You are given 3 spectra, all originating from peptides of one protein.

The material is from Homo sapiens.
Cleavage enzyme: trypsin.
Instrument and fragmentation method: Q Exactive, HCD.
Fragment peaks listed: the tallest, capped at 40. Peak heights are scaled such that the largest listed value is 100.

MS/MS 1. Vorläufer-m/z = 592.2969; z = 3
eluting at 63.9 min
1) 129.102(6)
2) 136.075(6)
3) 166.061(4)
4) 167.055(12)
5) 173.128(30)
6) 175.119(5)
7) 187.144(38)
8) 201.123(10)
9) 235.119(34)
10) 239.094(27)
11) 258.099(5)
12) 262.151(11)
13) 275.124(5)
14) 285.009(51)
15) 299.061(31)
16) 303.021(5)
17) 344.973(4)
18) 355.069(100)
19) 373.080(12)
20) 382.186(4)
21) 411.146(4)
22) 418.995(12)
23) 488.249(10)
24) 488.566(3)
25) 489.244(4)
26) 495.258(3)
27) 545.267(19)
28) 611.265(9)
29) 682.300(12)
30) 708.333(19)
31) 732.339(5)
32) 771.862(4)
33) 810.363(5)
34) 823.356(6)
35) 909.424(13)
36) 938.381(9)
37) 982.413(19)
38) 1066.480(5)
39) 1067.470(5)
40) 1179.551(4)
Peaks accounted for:
imm Y 136.075
y1 175.119
a2 187.144
y2 262.151
internal-PHF 382.186
y4 488.249
y12^3 488.566
y5 545.267
y6 708.333
y12^2 732.339
y13-H2O^2 771.862
y7 823.356
y8 938.381
y9 1066.480
y10 1179.551
Leading candidate: TLPHFIKDDYGPESR, 99%

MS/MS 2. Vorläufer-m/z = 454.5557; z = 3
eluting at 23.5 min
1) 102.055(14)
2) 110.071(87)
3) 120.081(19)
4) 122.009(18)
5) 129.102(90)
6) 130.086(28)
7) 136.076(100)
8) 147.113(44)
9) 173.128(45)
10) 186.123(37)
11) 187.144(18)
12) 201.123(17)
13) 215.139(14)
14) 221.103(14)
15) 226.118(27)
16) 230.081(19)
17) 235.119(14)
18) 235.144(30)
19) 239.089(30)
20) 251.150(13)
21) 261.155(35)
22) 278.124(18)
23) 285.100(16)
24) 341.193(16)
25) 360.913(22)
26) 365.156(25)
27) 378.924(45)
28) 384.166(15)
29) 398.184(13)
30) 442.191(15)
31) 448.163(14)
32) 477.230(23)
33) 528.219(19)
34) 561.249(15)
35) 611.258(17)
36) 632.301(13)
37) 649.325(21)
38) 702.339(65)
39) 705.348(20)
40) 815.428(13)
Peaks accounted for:
imm H 110.071
y1-H2O 129.102
y1-NH3 130.086
imm Y 136.076
y1 147.113
a2 235.144
y2 261.155
internal-M[Oxidation]HL 398.184
internal-PQTD 442.191
internal-YM[Oxidation]H 448.163
y4 477.230
internal-YM[Oxidation]HL 561.249
y6 702.339
y7 815.428
Leading candidate: VYM[Oxidation]HLPQTDNK, 99%

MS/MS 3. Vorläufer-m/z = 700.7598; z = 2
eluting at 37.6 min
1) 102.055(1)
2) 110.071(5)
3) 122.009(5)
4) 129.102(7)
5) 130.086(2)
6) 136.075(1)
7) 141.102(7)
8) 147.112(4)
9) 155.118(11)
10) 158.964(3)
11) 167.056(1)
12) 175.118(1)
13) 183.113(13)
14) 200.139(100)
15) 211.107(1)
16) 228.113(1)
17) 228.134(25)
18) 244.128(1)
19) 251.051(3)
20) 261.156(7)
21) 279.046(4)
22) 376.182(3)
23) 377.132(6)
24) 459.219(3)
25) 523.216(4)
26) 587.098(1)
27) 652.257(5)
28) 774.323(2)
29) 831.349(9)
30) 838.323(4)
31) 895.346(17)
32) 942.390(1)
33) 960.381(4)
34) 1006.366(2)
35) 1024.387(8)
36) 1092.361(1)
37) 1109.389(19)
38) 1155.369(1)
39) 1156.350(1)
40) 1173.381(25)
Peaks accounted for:
imm E 102.055
y1-H2O 129.102
y1-NH3 130.086
y1 147.112
a2 200.139
b2-NH3 211.107
b2 228.134
y2-NH3 244.128
internal-C[Methylthio]E-CO 251.051
y2 261.156
internal-C[Methylthio]E 279.046
y3 376.182
b3 377.132
y4-CH4SO 459.219
y4 523.216
y5 652.257
y7-CH4SO 774.323
y8-CH4SO 831.349
y7 838.323
y8 895.346
y9 1024.387
y10-CH4SO 1109.389
y10-H2O 1155.369
y10-NH3 1156.350
y10 1173.381
Leading candidate: NIC[Methylthio]EGGEEM[Oxidation]DNK, 99%

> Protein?
DNA-directed RNA polymerase II subunit RPB1 (POLR2A, P24928).